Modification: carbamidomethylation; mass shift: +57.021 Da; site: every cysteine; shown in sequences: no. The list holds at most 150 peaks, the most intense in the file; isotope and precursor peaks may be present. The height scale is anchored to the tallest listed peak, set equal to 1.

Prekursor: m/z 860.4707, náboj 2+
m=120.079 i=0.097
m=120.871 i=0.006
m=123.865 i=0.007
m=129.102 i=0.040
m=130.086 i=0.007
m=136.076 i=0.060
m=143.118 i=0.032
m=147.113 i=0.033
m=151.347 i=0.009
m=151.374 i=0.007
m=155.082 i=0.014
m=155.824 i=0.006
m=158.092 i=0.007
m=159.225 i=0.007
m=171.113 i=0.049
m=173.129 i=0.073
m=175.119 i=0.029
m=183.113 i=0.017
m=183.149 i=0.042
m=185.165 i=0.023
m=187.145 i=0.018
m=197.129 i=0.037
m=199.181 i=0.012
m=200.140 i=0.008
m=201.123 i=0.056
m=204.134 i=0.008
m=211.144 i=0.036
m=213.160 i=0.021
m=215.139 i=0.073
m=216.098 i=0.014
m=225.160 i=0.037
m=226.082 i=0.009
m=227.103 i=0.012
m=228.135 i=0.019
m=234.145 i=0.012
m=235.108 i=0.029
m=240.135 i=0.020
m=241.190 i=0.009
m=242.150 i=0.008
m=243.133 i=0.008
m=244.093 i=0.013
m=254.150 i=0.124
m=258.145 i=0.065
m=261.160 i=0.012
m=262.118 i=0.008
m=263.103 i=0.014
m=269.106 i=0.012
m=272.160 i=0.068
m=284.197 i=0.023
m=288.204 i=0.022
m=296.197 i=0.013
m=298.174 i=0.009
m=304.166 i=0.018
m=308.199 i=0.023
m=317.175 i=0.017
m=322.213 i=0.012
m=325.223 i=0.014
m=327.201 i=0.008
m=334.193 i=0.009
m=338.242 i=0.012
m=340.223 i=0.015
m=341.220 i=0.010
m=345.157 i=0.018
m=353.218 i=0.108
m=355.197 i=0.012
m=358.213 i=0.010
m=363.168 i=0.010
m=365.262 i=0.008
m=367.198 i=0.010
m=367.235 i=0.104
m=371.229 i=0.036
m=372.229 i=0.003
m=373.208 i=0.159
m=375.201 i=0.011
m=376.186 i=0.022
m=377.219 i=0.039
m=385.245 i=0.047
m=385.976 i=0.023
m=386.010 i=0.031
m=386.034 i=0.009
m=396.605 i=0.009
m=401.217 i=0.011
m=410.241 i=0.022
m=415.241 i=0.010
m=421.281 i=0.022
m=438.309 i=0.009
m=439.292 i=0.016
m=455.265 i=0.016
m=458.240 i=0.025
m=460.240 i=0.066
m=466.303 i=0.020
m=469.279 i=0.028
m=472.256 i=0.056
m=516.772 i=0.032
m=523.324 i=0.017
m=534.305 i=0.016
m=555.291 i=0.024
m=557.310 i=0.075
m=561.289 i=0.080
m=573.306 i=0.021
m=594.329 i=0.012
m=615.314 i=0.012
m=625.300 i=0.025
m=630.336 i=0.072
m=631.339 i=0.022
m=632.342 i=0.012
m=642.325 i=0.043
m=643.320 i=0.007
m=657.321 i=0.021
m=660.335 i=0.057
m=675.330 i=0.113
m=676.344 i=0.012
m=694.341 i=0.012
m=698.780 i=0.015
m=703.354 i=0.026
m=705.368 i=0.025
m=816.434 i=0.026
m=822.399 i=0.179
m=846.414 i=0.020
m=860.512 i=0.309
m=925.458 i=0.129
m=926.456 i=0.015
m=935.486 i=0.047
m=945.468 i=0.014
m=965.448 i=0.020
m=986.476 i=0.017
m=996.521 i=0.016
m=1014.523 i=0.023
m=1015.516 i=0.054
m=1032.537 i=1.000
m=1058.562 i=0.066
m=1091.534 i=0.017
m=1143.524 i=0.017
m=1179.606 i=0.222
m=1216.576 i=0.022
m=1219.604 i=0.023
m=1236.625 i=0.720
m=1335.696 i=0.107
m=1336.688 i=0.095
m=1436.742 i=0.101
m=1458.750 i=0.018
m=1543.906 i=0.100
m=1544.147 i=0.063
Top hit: LGITVGFPLFNTSPEK (0.99)
PTMs: none
Calculated monoisotopic mass: 1718.9243 Da
Explained intensity: 66%
Bond coverage: 13 of 15
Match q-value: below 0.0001
Peak assignments:
y9	1032.537
y11	1236.625
y10	1179.606
y7	822.399
y3	373.208
int(GIT-H2O)	254.150
y6	675.330
y12	1335.696
b4-H2O	367.235
y13	1436.742
Imm-F	120.079
y12 isotope	1336.688
y5	561.289
int(TV-CO)	173.129
int(IT)	215.139
int(GIT)	272.160
y4	460.240
y2-H2O	258.145
int(PLFNTS)	660.335
int(TV)	201.123
int(PLFN)	472.256
y9-NH3	1015.516
b2	171.113
y8	935.486
b4	385.245
int(PL-CO)	183.149
y1-H2O	129.102
int(IT-H2O)	197.129
int(GITV)	371.229
int(PL)	211.144
y1	147.113
y9 2+	516.772
a2	143.118
y11-NH3	1219.604
y9-H2O	1014.523
b3	284.197
int(PLFNT)	573.306
y6-H2O	657.321
b5-H2O	466.303
int(IT-CO)	187.145
int(FNT-H2O)	345.157
int(VGF)	304.166
b6-H2O	523.324
int(TV-H2O)	183.113
int(NT)	216.098
y3-H2O	355.197
int(LF)	261.160
int(PE)	227.103
int(LFN)	375.201
int(VGFP)	401.217
int(FPL)	358.213
int(FNT)	363.168
int(FN)	262.118
y1-NH3	130.086
int(GITV) isotope	372.229

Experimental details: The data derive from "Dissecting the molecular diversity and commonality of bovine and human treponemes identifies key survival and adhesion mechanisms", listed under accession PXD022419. The sample: organism: Treponema phagedenis; material: cell pellet. Protease for the digest: trypsin. Tandem mass spectra were obtained on Q Exactive.